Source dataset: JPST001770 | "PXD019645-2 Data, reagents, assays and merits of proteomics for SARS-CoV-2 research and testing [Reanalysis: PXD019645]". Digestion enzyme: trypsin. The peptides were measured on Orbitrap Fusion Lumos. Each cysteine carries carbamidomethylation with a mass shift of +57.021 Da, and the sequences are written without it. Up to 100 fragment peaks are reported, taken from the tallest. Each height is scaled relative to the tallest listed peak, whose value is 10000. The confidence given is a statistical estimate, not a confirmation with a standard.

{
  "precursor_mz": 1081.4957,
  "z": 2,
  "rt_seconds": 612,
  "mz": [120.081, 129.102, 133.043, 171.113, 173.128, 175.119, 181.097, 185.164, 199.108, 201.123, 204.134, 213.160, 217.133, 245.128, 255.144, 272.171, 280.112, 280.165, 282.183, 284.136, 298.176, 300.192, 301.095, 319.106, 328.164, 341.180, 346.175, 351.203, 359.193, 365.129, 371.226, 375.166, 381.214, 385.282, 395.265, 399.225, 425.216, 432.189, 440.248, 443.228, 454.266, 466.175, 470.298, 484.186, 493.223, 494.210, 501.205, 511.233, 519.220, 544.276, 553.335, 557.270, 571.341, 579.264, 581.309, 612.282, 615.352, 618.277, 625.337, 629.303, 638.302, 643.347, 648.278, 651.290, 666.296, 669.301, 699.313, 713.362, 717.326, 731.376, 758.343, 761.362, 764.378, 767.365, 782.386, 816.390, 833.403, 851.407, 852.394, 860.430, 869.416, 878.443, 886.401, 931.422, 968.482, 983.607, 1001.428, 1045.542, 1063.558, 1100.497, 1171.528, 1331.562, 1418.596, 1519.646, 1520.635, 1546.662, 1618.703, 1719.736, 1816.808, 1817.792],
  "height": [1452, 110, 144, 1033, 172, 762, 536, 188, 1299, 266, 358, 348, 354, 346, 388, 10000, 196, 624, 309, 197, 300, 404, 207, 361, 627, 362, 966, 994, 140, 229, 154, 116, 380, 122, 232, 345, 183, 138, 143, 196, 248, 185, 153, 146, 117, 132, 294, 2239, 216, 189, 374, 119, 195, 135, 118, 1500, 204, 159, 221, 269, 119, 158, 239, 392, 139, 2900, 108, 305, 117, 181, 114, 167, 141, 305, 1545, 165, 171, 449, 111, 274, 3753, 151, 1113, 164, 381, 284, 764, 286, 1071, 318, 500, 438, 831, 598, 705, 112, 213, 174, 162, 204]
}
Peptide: TPFPTVTSCAVDQENQDPR 99%
Molecular formula: C90H140N26O34S | Mass error: +1.0 ppm | Share of listed intensity explained: 50% | Backbone bonds with an ion: 15 of 18 | Precursor neutral mass: 2160.977 Da
Marked peaks: {"120.081": "imm(F)", "133.043": "imm(C(cam))", "171.113": "a2+", "173.128": "TV-CO internal", "175.119": "y1+", "181.097": "b2-H2O+", "199.108": "b2+", "201.123": "TV internal", "217.133": "PF-CO internal", "245.128": "PF internal", "255.144": "y2-NH3+", "272.171": "y2+", "280.165": "PTV-H2O internal", "298.176": "PTV internal", "301.095": "SCA-H2O internal", "319.106": "SCA internal", "328.164": "b3-H2O+", "346.175": "b3+", "399.225": "PTVT internal", "425.216": "b4-H2O+", "443.228": "b4+", "544.276": "b5+", "615.352": "a6+", "625.337": "b6-H2O+", "629.303": "y5+", "643.347": "b6+", "758.343": "y6+", "886.401": "y7+", "1001.428": "y8+", "1100.497": "y9+", "1171.528": "y10+", "1331.562": "y11+", "1418.596": "y12+", "1519.646": "y13+", "1618.703": "y14+", "1816.808": "y16+"}